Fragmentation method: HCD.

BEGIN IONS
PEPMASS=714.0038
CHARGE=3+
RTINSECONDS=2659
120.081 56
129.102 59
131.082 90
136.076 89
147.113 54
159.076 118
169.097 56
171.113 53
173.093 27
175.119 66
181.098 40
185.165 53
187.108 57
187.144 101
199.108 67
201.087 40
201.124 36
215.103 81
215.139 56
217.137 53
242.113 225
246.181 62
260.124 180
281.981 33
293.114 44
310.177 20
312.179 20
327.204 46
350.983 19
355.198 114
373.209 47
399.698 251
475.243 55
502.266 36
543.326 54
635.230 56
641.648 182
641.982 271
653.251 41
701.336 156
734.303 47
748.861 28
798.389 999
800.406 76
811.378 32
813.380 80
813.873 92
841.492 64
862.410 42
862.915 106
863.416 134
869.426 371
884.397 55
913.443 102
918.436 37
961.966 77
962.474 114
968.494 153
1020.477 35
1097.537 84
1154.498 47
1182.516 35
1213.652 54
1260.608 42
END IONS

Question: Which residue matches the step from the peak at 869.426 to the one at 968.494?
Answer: Gap 99.068: valine (V), residue mass 99.068.

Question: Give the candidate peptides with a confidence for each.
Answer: SATLFSASDYEVAPPEYHR
Certainty: very high

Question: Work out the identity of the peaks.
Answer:
120.081 immonium F
131.082 a2
136.076 immonium Y
159.076 b2
169.097 internal AP
171.113 internal VA
173.093 internal AT
175.119 y1
187.144 internal TL-CO
215.139 internal TL
242.113 b3-H2O
260.124 b3
293.114 internal YE
312.179 y2
355.198 b4-H2O
373.209 b4
399.698 y6++
475.243 y3
502.266 b5-H2O
701.336 y5
798.389 y6
869.426 y7
884.397 y15++
968.494 y8
1097.537 y9
1154.498 b11-H2O
1260.608 y10

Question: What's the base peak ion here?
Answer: The annotation at m/z 798.389 is y6, which stands for the last 6 residues (PPEYHR), charge 1+.